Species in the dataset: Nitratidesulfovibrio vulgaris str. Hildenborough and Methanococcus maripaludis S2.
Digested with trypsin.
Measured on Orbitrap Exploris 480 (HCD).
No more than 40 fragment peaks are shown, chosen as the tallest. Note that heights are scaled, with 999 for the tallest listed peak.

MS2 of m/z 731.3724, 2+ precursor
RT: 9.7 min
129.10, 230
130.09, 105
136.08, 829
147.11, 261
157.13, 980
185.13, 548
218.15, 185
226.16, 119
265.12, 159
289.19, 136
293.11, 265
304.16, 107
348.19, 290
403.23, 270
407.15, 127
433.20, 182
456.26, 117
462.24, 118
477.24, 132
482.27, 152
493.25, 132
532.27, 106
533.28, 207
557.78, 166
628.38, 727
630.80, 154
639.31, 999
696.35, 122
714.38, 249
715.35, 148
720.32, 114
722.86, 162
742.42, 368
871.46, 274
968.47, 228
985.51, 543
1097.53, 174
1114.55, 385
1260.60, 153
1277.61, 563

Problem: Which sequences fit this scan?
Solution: AIYENENPKNAAK
Match probability: 0.99
Competing matches: -

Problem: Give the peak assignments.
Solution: {"y1-H2O": 129.10, "y1-NH3": 130.09, "immonium Y": 136.08, "y1": 147.11, "a2": 157.13, "b2": 185.13, "y2": 218.15, "int PK": 226.16, "int YE-CO": 265.12, "y3": 289.19, "int YE": 293.11, "b3": 348.19, "y4": 403.23, "int YEN": 407.15, "b4": 477.24, "int PKNAA": 482.27, "y9^2+": 493.25, "y10^2+": 557.78, "y6": 628.38, "y11-NH3^2+": 630.80, "y11^2+": 639.31, "b6": 720.32, "precursor-NH3^2+": 722.86, "y7": 742.42, "y8": 871.46, "y9-NH3": 968.47, "y9": 985.51, "y10-NH3": 1097.53, "y10": 1114.55, "y11-NH3": 1260.60, "y11": 1277.61}

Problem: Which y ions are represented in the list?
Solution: y1, y2, y3, y4, y6, y7, y8, y9, y10 and y11.

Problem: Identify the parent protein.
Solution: Orotidine 5'-phosphate decarboxylase (pyrF, Q6LZM2, Methanococcus maripaludis), residues 199 to 211.

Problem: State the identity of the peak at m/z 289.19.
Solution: Identity of m/z 289.19: y3 - the last 3 residues (AAK), charge 1+.